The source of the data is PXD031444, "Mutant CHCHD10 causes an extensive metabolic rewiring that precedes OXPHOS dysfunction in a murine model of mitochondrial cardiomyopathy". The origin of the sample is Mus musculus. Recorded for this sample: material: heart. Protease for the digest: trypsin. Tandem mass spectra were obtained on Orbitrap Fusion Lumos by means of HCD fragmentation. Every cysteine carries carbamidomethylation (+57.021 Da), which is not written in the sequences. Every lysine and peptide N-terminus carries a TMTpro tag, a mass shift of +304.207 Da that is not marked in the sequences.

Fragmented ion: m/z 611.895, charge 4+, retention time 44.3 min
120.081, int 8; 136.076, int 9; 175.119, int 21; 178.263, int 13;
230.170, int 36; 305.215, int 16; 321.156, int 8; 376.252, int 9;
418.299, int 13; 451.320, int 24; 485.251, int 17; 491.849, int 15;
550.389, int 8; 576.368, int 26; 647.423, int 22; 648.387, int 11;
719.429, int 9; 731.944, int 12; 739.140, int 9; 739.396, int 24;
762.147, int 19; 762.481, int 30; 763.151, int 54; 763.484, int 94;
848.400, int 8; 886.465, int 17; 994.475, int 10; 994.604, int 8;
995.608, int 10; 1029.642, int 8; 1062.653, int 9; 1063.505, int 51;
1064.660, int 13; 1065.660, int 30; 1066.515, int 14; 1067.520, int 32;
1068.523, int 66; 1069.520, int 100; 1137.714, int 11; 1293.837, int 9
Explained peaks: [(451.320, "y1"), (550.389, "y2"), (491.849, "y3^2"), (1293.837, "y6"), (647.423, "y6^2"), (418.299, "b1"), (648.387, "b3"), (719.429, "b4"), (576.368, "b5^2"), (731.944, "b8^2"), (305.215, "intact tag")]
Possible sequences:
* LTEAKPVDKVK, 0.99
Molecular formula: C87[13C]28H198N18[15N]8O29 | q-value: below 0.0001 | Observed mass: 2443.551 Da | Order taken from the database: T2-E3, P6-D8
Likely interfering peptide: AYAEFYR (2+, m/z 612.32): y1 175.119, y3 485.251, b4 739.396, y6 848.400, b5 886.465